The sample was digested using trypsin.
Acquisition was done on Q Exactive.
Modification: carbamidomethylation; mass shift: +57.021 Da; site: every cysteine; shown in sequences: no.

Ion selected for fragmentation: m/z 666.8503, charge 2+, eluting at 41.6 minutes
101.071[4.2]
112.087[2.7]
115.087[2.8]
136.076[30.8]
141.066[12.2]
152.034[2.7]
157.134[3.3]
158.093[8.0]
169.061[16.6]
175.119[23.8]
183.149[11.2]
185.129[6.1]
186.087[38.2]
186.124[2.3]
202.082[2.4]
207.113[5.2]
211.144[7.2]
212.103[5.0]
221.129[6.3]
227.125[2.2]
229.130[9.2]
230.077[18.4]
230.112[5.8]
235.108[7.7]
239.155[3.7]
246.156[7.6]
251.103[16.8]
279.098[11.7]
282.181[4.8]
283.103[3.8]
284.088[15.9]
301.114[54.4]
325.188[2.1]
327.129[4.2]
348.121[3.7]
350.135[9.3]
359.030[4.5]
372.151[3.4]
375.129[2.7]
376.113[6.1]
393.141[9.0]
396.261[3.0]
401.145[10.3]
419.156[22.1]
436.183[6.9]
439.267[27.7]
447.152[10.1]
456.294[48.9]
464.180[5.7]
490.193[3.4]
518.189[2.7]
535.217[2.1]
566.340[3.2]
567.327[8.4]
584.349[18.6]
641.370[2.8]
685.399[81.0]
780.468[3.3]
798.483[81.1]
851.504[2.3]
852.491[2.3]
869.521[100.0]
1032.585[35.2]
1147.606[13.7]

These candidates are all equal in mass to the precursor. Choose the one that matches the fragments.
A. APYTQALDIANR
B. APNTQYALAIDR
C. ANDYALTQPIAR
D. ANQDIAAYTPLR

Option C: ANDYALTQPIAR.

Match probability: 99%
Peak assignments: y(1) at 175.12; y(2) at 246.16; y(4) at 456.29; y(5) at 584.35; y(6) at 685.40; y(7) at 798.48; y(8) at 869.52; y(9) at 1032.59; y(10) at 1147.61; b(2) at 186.09; b(3) at 301.11; b(4) at 464.18; b(5) at 535.22; y(2)-NH3 at 229.13; y(4)-NH3 at 439.27; y(5)-NH3 at 567.33; y(7)-H2O at 780.47; y(8)-H2O at 851.50; y(8)-NH3 at 852.49; b(2)-NH3 at 169.06; b(3)-H2O at 283.10; b(3)-NH3 at 284.09; b(4)-NH3 at 447.15; b(5)-NH3 at 518.19; a(2) at 158.09; a(4) at 436.18; int AL-CO at 157.13; int PI-CO at 183.15; int AL at 185.13; int ND-CO at 202.08; int YA-CO at 207.11; int PI at 211.14; int TQ-H2O at 212.10; int ND at 230.08; int TQ at 230.11; int YA at 235.11; int DY-CO at 251.10; int DY at 279.10; int PIA at 282.18; int DYA at 350.14; int NDY at 393.14; immonium Q at 101.07; immonium R-NH3 at 112.09; immonium Y at 136.08